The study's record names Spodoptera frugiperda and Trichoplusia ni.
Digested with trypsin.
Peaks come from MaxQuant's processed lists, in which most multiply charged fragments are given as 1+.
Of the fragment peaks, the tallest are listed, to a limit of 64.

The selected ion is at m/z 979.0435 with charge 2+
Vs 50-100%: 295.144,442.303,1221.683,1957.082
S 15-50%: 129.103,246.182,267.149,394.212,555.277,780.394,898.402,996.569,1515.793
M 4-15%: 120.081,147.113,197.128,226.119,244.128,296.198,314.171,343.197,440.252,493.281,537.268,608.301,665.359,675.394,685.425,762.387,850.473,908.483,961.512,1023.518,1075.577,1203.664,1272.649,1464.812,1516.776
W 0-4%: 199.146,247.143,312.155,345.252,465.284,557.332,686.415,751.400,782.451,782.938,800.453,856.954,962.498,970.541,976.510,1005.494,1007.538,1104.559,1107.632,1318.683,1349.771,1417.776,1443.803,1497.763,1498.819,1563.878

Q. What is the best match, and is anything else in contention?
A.
  FFVVDKPQPVDKDPVVK | firm

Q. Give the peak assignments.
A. 147.113 y1 | 246.182 y2 | 345.252 y3 | 442.303 y4 | 557.332 y5 | 685.425 y6 | 800.453 y7 | 996.569 y9 | 1221.683 y11 | 1349.771 y12 | 675.394 y12++ | 1464.812 y13 | 1563.878 y14 | 782.451 y14++ | 295.144 b2 | 394.212 b3 | 493.281 b4 | 608.301 b5 | 961.512 b8 | 1272.649 b11 | 1515.793 b13 | 129.103 y1-H2O | 1203.664 y11-H2O | 1497.763 b13-H2O | 267.149 a2 | 465.284 a4 | 970.541 prec-NH3++ | 1957.082 prec | 197.128 PV internal | 199.146 VV internal | 226.119 PQ internal | 244.128 DK internal | 247.143 FV internal | 296.198 PVV internal | 312.155 PVD internal | 314.171 VVD internal | 343.197 VDK internal | 440.252 VDKP internal | 537.268 PQPVD internal | 555.277 PVDKD internal | 665.359 PQPVDK internal | 120.081 immonium F

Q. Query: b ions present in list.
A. b2, b3, b4, b5, b8, b11 and b13.

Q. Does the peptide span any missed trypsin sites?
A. 1, C-terminal to K12.

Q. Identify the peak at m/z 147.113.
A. m/z 147.113 represents y1, namely the last residue (K), charge 1+.